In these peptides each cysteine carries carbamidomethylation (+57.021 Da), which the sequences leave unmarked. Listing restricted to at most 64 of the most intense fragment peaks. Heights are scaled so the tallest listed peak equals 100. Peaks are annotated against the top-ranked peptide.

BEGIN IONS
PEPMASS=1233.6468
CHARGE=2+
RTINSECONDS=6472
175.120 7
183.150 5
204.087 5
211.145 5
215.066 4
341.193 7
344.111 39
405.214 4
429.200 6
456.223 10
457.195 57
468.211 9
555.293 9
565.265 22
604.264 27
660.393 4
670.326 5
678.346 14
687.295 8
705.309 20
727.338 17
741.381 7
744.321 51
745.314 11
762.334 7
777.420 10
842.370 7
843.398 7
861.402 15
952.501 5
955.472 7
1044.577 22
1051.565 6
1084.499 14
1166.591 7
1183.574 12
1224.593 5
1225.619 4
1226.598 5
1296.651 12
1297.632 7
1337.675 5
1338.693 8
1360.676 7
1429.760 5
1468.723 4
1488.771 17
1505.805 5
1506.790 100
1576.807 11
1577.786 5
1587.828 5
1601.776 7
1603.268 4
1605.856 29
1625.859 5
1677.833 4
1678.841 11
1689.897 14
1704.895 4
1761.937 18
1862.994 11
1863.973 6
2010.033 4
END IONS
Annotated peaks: y9 at 1044.577, b5 at 565.265, b6 at 678.346, y15 at 1689.897, y14 at 1576.807, b7 at 777.420, b4 at 468.211, y13 at 1429.760, y6 at 660.393
Shortlist:
* [Gln->pyro-Glu]-QLQDPLVIM[Oxidation]TGNIPTWLTELGK - probable, 90%
Calculated mass: 2465.2876 Da | Intensity explained: 14% | From protein: E3 ubiquitin-protein ligase TRIP12 (TRIP12, Q14669)

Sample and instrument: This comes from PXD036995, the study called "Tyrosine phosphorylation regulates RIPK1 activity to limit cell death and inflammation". The sample material stems from Homo sapiens. The sample: strain: HEK293T; material: cells; genotype: overexpression of Flag-tagged human RIPK1; treatment: anti-Flag pull-down of Flag-RIPK1; extract: anti-Flag immunoprecipitate, in-gel tryptic digest. The digest was prepared with trypsin. Mass spectrometer Orbitrap Fusion, fragmentation HCD.